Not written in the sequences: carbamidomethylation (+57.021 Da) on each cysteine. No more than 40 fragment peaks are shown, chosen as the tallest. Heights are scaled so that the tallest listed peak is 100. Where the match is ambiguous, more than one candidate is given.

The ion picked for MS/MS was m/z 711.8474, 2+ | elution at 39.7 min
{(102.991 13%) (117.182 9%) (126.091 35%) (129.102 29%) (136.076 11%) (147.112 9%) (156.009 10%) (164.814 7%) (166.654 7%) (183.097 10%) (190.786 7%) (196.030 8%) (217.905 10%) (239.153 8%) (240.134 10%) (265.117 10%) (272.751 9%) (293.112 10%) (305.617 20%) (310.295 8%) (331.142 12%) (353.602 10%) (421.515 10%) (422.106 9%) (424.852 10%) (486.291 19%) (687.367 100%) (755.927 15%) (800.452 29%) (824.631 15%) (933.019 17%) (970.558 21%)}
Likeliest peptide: YECK[Acetyl]IGGSPEIK
Posterior probability: 0.99
Close rivals: none in contention
Modified residues: acetylation on K4; Formula: C62H99N15O21S; Mass error: -4.1 ppm; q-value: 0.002; From protein: Titin (Ttn, A2ASS6); Position in protein: 8213-8224; Organism: Mus musculus; Order not fixed by the main ion series: Y1-E2, G6-S8, P9-I11
Assigned peaks:
ion	m/z
y1	147.112
y4	486.291
y7	687.367
y8	800.452
y9	970.558
b2	293.112
y1-H2O	129.102
a2	265.117
int CK[Acetyl]	331.142
imm K(ac)-NH3	126.091
imm Y	136.076

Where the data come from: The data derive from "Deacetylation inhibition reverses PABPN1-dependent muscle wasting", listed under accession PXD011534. Species: Mus musculus. Conditions of this sample: genotype: PABPN1 knockdown (shRNA); extract: acetyl-lysine peptide enrichment. Proteins were digested with trypsin. Acquisition instrument: Q Exactive.